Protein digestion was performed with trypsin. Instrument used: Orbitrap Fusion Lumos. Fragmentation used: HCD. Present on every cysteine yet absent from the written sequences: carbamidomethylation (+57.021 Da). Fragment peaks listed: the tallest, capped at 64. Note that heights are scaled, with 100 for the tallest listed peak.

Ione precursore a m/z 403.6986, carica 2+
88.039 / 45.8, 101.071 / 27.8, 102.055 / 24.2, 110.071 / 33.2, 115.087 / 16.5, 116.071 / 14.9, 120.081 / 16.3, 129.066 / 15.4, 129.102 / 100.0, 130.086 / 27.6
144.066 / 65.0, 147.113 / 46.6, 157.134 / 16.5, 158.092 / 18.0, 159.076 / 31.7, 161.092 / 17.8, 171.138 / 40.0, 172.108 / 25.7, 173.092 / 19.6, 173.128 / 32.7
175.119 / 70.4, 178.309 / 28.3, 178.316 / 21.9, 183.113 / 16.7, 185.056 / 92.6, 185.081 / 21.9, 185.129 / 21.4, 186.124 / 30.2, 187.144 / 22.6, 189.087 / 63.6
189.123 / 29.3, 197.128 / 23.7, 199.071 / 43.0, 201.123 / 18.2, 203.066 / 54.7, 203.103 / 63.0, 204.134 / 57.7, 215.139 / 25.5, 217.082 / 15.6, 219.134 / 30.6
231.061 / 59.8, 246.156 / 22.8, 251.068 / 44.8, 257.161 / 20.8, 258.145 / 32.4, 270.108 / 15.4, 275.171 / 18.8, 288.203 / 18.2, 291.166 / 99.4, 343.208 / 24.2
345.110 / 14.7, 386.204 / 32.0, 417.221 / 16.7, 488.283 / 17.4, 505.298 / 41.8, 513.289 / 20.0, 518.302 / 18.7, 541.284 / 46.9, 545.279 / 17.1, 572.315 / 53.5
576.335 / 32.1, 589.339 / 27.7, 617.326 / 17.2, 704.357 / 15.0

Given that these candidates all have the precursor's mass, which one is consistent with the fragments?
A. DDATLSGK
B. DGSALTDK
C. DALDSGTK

A
Matching b and y ions: 6 for A, 1 for B and 1 for C.

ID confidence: firm
Fragment assignments: y1 = 147.113, y2 = 204.134, y3 = 291.166, y5 = 505.298, y6 = 576.335, b2 = 231.061, y1-H2O = 129.102, y1-NH3 = 130.086, y2-H2O = 186.124, a1 = 88.039, a2 = 203.066, int LSG = 258.145